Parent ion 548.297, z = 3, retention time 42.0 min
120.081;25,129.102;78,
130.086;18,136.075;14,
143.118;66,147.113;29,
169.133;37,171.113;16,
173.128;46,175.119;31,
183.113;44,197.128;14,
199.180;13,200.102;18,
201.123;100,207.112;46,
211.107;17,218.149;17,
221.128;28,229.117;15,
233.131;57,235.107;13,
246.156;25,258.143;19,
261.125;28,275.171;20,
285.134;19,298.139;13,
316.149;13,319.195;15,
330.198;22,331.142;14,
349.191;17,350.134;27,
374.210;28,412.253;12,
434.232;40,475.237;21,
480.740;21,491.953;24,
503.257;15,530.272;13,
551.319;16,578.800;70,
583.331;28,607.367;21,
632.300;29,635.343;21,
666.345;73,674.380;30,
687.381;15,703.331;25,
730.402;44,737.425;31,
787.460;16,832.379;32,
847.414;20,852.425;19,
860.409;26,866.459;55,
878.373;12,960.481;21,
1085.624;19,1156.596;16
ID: M(ox)LIIPVKEGENIDR
Confidence in the match: fairly confident
Competing matches: none
Mods: oxidation on M1
Chemical formula: C71H123N19O23S
Theoretical neutral mass: 1641.8760 Da
Explained intensity: 21%
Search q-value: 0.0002
Measured neutral mass: 1641.869 Da
Annotation: 175.12: y1; 703.33: y6; 832.38: y7; 960.48: y8; 480.74: y8²⁺; 530.27: y9²⁺; 1156.60: y10; 578.80: y10²⁺; 635.34: y11²⁺; 261.13: b2; 374.21: b3; 197.13: b2-CH4SO; 233.13: a2
Probably co-isolated: GIPYKGQILNQIATK/3 at m/z 548.65, with 147.11: y1; 171.11: b2; 319.20: y3; 674.38: y6; 787.46: y7; 1085.62: y10

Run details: The sample derives from Maribacter sp. MAR_2009_72. The proteins had been digested by trypsin. The measurements used Q Exactive HF as the mass spectrometer and HCD for fragmentation.